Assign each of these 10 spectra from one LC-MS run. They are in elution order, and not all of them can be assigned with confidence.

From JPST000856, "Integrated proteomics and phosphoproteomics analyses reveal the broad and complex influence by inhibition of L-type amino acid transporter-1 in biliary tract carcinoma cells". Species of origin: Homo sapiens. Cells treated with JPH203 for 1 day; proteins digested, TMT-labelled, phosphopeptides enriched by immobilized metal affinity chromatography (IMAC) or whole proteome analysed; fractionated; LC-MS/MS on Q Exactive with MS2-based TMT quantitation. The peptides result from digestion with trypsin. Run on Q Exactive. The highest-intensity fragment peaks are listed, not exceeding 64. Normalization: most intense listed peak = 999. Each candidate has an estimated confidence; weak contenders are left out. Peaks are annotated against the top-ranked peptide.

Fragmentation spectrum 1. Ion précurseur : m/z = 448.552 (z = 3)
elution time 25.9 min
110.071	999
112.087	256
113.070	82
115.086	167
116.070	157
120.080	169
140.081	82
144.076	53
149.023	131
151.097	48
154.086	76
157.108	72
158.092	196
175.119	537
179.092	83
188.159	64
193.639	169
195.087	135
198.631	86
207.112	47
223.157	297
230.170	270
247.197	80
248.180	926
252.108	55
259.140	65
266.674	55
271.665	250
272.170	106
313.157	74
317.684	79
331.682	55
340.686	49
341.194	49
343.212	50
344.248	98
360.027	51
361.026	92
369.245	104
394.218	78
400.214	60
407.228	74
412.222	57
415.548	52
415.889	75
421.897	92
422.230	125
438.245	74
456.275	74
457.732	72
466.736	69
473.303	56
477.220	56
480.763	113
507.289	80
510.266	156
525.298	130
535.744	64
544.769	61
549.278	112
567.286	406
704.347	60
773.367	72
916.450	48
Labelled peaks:
175.119	y1 +R
510.266	y4 +SFT
567.286	y5 +G
704.347	y6 +H
193.639	b1²⁺ +[+229.1629]-R
473.303	b2 +S
157.108	y1-H2O
158.092	y1-NH3
259.140	y2-NH3
549.278	y5-H2O
773.367	y7-H3PO4
456.275	b2-NH3
271.665	b3-H3PO4²⁺
412.222	b6-H3PO4²⁺
415.889	precursor-H3PO4³⁺
110.071	immonium H
112.087	immonium R-NH3
120.080	immonium F
230.170	whole tag
Leading candidate: [+229.1629]-RSS[+79.9663]HGSFTR, 0.98
Molecular formula: C50[13C]4H88N18[15N]O19P
Monoisotopic mass: 1342.6346 Da
Cleavages seen: 6 of 8
Observed mass: 1342.634 Da

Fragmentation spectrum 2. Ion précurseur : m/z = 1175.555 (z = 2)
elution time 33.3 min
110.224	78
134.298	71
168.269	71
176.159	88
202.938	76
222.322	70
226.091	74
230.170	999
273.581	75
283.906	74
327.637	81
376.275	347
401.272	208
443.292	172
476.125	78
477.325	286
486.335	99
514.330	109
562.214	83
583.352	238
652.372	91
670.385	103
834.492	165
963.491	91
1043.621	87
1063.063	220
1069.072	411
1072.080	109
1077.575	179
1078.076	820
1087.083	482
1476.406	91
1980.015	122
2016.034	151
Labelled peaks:
376.275	y1 +K[+229.1629]
477.325	y2 +T
834.492	y7
443.292	b2 +[+229.1629]-GR
514.330	b3 +A
583.352	b4-H3PO4
670.385	b5-H3PO4
486.335	a3
230.170	whole tag
Leading candidate: [+229.1629]-GRAS[+79.9663]SHS[+79.9663]SQTQGGGSVTK[+229.1629], 0.20; or [+229.1629]-GRAS[+79.9663]SHSS[+79.9663]QTQGGGSVTK[+229.1629], 0.20; or [+229.1629]-GRAS[+79.9663]SHSSQT[+79.9663]QGGGSVTK[+229.1629], 0.15; or [+229.1629]-GRASS[+79.9663]HSS[+79.9663]QTQGGGSVTK[+229.1629], 0.10
Same sequence; the site is what is uncertain.
Observed mass: 2349.095 Da

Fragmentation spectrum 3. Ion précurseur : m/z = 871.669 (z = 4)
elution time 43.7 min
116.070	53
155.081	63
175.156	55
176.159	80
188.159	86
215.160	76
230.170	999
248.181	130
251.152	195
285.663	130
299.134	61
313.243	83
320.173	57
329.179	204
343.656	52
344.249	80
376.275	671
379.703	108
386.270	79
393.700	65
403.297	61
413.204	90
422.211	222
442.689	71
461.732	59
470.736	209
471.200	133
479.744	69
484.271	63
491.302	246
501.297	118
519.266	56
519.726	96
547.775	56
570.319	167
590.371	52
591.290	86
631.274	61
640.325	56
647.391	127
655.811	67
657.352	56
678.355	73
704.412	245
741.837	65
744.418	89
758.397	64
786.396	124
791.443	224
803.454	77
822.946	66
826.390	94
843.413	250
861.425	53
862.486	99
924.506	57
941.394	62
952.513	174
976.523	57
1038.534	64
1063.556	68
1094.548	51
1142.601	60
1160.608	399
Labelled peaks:
376.275	y1 +K[+229.1629]
491.302	y2 +D
590.371	y3 +V
647.391	y4 +G
704.412	y5 +G
791.443	y6 +S
862.486	y7 +A
976.523	y8 +N
1063.556	y9 +S
1160.608	y10 +P
952.513	y16²⁺
1038.534	y18²⁺ +GD
386.270	b1 +[+229.1629]-R
501.297	b2 +D
251.152	b2²⁺
442.689	b5²⁺ +S[+79.9663]SE
941.394	b6 +G
471.200	b6²⁺
519.726	b7²⁺ +P
1142.601	y10-H2O
484.271	b2-NH3
570.319	b3-H3PO4
285.663	b3-H3PO4²⁺
657.352	b4-H3PO4
329.179	b4-H3PO4²⁺
786.396	b5-H3PO4
393.700	b5-H3PO4²⁺
843.413	b6-H3PO4
422.211	b6-H3PO4²⁺
470.736	b7-H3PO4²⁺
519.266	b8-H3PO4²⁺
1094.548	b9-H3PO4
547.775	b9-H3PO4²⁺
591.290	b10-H3PO4²⁺
631.274	b10-H2O²⁺
655.811	b11-H3PO4²⁺
741.837	b13-H3PO4²⁺
155.081	GP internal
299.134	PSN internal
230.170	whole tag
Leading candidate: [+229.1629]-RDS[+79.9663]SEGPPGSEGDGGGQSK[+229.1629]PSNASGGVDK[+229.1629], 0.95; or [+229.1629]-RDSS[+79.9663]EGPPGSEGDGGGQSK[+229.1629]PSNASGGVDK[+229.1629], 0.05
Same sequence; the site is what is uncertain.
Molecular formula: C130[13C]12H231N39[15N]3O57P
Monoisotopic mass: 3482.6519 Da
Cleavages seen: 17 of 28
Observed mass: 3482.647 Da

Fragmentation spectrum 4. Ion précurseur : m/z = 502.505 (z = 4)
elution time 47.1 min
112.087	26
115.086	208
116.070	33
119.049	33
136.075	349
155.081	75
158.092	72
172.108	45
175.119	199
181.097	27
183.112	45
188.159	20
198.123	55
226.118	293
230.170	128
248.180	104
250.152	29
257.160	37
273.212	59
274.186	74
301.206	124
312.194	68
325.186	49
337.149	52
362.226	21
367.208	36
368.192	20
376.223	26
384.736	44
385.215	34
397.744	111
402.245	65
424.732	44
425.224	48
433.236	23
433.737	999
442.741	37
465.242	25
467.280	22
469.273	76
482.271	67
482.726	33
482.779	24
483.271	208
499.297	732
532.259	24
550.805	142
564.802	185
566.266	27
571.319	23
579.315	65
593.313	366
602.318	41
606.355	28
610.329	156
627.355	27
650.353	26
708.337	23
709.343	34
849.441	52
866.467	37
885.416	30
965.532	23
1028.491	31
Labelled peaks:
175.119	y1 +R
274.186	y2 +V
402.245	y3 +Q
499.297	y4 +P
250.152	y4²⁺
627.355	y5 +Q
301.206	b1 +[+229.1629]-A
482.726	b6²⁺
532.259	b7²⁺ +V
158.092	y1-NH3
257.160	y2-NH3
385.215	y3-NH3
482.271	y4-NH3
610.329	y5-NH3
467.280	b3-H3PO4
312.194	b4-H3PO4²⁺
376.223	b5-H3PO4²⁺
866.467	b6-H3PO4
433.737	b6-H3PO4²⁺
965.532	b7-H3PO4
483.271	b7-H3PO4²⁺
564.802	b8-H3PO4²⁺
593.313	b9-H3PO4²⁺
273.212	a1
155.081	GP internal
198.123	PQ-CO internal
226.118	PQ internal
325.186	PQV internal
112.087	immonium R-NH3
136.075	immonium Y
230.170	whole tag
Leading candidate: [+229.1629]-APS[+79.9663]RQDVYGPQPQVR, 0.99
Molecular formula: C81[13C]4H137N25[15N]O28P
Monoisotopic mass: 2005.9938 Da
Cleavages seen: 8 of 14
Observed mass: 2005.991 Da

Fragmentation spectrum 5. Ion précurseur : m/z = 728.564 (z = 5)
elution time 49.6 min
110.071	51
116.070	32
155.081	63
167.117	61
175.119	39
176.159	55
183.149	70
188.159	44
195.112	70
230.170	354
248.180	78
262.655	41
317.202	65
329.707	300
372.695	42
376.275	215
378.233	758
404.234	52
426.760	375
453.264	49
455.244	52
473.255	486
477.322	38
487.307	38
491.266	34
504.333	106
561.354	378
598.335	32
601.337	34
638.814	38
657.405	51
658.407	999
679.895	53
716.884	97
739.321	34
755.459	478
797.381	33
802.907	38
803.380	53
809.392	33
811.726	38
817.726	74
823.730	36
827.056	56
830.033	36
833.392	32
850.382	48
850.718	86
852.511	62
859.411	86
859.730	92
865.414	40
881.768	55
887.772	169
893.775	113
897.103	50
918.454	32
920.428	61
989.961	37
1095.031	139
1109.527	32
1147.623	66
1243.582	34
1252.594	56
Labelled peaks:
376.275	y1 +K[+229.1629]
504.333	y2 +Q
561.354	y3 +G
658.407	y4 +P
329.707	y4²⁺
755.459	y5 +P
378.233	y5²⁺
852.511	y6 +P
426.760	y6²⁺
601.337	y16³⁺
317.202	b1 +[+229.1629]-S
404.234	b2 +S
739.321	b5 +S[+79.9663]PA
487.307	y2-NH3
1147.623	y20-H2O²⁺
473.255	b3-H3PO4
155.081	PG internal
167.117	PP-CO internal
195.112	PP internal
230.170	whole tag
Leading candidate: [+229.1629]-SSS[+79.9663]PAGETEGDREPQARPGEGTAPLPPPGQK[+229.1629], 0.85
Molecular formula: C145[13C]8H247N42[15N]2O56P
Monoisotopic mass: 3637.7779 Da
Cleavages seen: 10 of 30
Observed mass: 3637.784 Da

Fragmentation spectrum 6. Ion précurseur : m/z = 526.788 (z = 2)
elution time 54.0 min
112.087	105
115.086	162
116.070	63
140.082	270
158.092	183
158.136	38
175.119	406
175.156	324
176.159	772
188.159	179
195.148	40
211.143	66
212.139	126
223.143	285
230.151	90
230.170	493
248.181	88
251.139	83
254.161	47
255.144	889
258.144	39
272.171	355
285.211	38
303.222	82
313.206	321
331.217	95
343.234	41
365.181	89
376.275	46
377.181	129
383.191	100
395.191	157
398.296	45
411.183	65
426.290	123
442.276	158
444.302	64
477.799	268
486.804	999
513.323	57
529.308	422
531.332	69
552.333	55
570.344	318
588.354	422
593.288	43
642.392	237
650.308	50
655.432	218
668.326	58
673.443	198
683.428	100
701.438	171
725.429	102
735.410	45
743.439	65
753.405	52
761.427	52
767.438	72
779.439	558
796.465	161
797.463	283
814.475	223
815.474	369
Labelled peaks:
175.119	y1 +R
272.171	y2 +P
442.276	y4 +GI
529.308	y5 +S
642.392	y6 +I
411.183	b1 +[+229.1629]-T[+79.9663]
668.326	b4 +ISG
158.092	y1-NH3
254.161	y2-H2O
255.144	y2-NH3
426.290	b2-H3PO4
513.323	b3-H3PO4
593.288	b3-H2O
570.344	b4-H3PO4
650.308	b4-H2O
683.428	b5-H3PO4
383.191	a1
477.799	precursor-H3PO4²⁺
258.144	ISG internal
112.087	immonium R-NH3
230.170	whole tag
Leading candidate: [+229.1629]-T[+79.9663]ISGIPR, 0.99
Molecular formula: C40[13C]4H79N11[15N]O15P
Monoisotopic mass: 1051.5630 Da
Cleavages seen: 6 of 6
Observed mass: 1051.561 Da

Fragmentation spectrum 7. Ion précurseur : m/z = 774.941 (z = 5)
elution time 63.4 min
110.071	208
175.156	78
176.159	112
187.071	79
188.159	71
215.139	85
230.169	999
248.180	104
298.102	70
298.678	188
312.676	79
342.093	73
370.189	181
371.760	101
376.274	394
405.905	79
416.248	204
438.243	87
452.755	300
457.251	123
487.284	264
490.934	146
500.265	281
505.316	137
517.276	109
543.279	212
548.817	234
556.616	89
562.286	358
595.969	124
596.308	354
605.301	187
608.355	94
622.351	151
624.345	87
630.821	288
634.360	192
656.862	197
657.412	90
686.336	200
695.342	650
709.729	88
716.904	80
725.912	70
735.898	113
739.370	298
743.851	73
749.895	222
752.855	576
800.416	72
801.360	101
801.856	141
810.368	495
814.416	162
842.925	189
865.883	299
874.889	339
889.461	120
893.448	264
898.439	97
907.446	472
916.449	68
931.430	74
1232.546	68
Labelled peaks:
376.274	y1 +K[+229.1629]
505.316	y2 +E
634.360	y3 +E
452.755	y5²⁺ +NR
517.276	y6²⁺ +E
596.308	y8²⁺ +GT
416.248	b1 +[+229.1629]-W
487.284	b2 +A
624.345	b3 +H
312.676	b3²⁺
739.370	b4 +D
370.189	b4²⁺
548.817	b5²⁺ +K[+229.1629]
622.351	b6²⁺ +F
630.821	y9-H3PO4²⁺
695.342	y10-H3PO4²⁺
752.855	y11-H3PO4²⁺
810.368	y12-H3PO4²⁺
874.889	y13-H3PO4²⁺
931.430	y14-H3PO4²⁺
656.862	b7-H3PO4²⁺
749.895	b9-H3PO4²⁺
814.416	b10-H3PO4²⁺
842.925	b11-H3PO4²⁺
907.446	b12-H3PO4²⁺
187.071	GE internal
110.071	immonium H
230.169	whole tag
Leading candidate: [+229.1629]-WAHDK[+229.1629]FS[+79.9663]GEEGEIEDDES[+79.9663]GTENREEK[+229.1629], 0.65; or [+229.1629]-WAHDK[+229.1629]FS[+79.9663]GEEGEIEDDESGT[+79.9663]ENREEK[+229.1629], 0.20
Same sequence; the site is what is uncertain.
Observed mass: 3869.669 Da

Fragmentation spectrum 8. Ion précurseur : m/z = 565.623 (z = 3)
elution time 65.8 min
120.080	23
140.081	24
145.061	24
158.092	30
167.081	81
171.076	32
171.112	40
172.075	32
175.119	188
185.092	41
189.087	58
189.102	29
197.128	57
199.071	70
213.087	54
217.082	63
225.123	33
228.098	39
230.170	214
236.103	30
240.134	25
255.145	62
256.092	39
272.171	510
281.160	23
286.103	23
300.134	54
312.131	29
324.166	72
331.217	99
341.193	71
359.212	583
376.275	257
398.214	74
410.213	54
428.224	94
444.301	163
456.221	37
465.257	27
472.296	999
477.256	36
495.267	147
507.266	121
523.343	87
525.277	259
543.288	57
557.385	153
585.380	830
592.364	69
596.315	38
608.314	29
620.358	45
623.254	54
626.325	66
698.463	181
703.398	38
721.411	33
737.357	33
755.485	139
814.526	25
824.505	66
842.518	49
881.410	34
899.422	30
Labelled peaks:
175.119	y1 +R
272.171	y2 +P
623.254	y5 +PSS[+79.9663]
312.131	y5²⁺
359.212	b1 +[+229.1629]-E
472.296	b2 +L
585.380	b3 +I
698.463	b4 +L
755.485	b5 +G
842.518	b6 +S
158.092	y1-NH3
255.145	y2-NH3
341.193	y3-H3PO4
428.224	y4-H3PO4
525.277	y5-H3PO4
626.325	y6-H3PO4
899.422	y9-H3PO4
824.505	b6-H2O
331.217	a1
444.301	a2
557.385	a3
814.526	a6
145.061	GS internal
167.081	PS-H2O internal
171.112	LG internal
185.092	PS internal
189.087	SE-CO internal
199.071	SE-H2O internal
217.082	SE internal
230.170	whole tag
Leading candidate: [+229.1629]-ELILGSETPSS[+79.9663]PR, 0.98
Molecular formula: C67[13C]4H121N17[15N]O27P
Monoisotopic mass: 1693.8491 Da
Cleavages seen: 9 of 12
Observed mass: 1693.847 Da

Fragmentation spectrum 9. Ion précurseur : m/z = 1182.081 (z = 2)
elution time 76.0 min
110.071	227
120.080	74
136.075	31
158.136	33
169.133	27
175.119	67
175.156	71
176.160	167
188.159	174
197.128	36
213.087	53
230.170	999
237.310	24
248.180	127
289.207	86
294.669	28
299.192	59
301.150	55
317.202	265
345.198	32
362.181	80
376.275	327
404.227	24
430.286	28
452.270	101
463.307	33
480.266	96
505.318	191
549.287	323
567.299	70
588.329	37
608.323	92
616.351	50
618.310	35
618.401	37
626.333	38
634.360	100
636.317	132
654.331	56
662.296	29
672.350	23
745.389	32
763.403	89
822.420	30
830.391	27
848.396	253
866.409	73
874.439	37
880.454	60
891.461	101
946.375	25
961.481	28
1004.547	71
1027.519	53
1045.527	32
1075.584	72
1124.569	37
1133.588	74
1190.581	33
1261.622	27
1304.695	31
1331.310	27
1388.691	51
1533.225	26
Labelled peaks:
376.275	y1 +K[+229.1629]
505.318	y2 +E
634.360	y3 +E
763.403	y4 +E
891.461	y5 +Q
1004.547	y6 +I
1075.584	y7 +A
1304.695	y9 +TQ
317.202	b1 +[+229.1629]-S
480.266	b2 +Y
567.299	b3 +S
946.375	b6 +S[+79.9663]PD
616.351	y3-H2O
745.389	y4-H2O
874.439	y5-NH3
549.287	b3-H2O
636.317	b4-H3PO4
848.396	b6-H3PO4
961.481	b7-H3PO4
1190.581	b9-H3PO4
1261.622	b10-H3PO4
289.207	a1
452.270	a2
213.087	PD internal
301.150	TQA internal
136.075	immonium Y
230.170	whole tag
Leading candidate: [+229.1629]-SYSS[+79.9663]PDITQAIQEEEK[+229.1629], 0.80; or [+229.1629]-SYSSPDIT[+79.9663]QAIQEEEK[+229.1629], 0.05
Same sequence; the site is what is uncertain.
Observed mass: 2362.147 Da

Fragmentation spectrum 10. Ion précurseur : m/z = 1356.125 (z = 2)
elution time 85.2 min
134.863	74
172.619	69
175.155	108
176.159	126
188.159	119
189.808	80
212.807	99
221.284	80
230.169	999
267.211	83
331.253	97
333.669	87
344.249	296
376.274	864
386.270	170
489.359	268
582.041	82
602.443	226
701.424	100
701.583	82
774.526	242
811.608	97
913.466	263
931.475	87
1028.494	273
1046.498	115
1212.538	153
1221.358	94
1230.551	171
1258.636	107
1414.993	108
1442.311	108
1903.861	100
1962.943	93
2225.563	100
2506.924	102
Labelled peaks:
376.274	y1 +K[+229.1629]
489.359	y2 +I
602.443	y3 +L
386.270	b1 +[+229.1629]-R
931.475	b7
1046.498	b8 +D
913.466	b7-H2O
1028.494	b8-H2O
1230.551	b10-H3PO4
230.169	whole tag
Leading candidate: [+229.1629]-RGTGQSDDS[+79.9663]DIWDDT[+79.9663]ALIK[+229.1629], 0.85
Molecular formula: C103[13C]8H179N27[15N]2O45P2
Monoisotopic mass: 2710.2294 Da
Cleavages seen: 6 of 18
Observed mass: 2710.235 Da